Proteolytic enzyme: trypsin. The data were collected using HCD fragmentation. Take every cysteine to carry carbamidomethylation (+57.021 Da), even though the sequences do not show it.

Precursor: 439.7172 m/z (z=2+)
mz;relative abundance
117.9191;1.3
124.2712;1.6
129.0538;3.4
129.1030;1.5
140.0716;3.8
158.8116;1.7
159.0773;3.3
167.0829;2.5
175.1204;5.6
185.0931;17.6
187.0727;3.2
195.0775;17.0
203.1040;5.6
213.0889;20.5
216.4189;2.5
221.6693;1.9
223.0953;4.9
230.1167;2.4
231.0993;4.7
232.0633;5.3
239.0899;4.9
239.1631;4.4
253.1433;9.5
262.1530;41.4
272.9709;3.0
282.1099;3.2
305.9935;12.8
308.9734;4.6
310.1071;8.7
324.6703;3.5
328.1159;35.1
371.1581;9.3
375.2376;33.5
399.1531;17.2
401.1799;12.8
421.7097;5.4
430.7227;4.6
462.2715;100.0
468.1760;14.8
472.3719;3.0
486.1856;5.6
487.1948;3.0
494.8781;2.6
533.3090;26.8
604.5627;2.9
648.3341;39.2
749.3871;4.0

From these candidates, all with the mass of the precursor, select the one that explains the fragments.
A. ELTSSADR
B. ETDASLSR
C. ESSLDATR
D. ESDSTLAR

B.

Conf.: 99%
Fragment annotation: 159.0773 int. AS | 175.1204 y1 | 187.0727 int. DA | 203.1040 a2 | 213.0889 b2-H2O | 231.0993 b2 | 262.1530 y2 | 324.6703 y6 2+ | 328.1159 b3-H2O | 375.2376 y3 | 399.1531 b4-H2O | 462.2715 y4 | 486.1856 b5-H2O | 533.3090 y5 | 648.3341 y6 | 749.3871 y7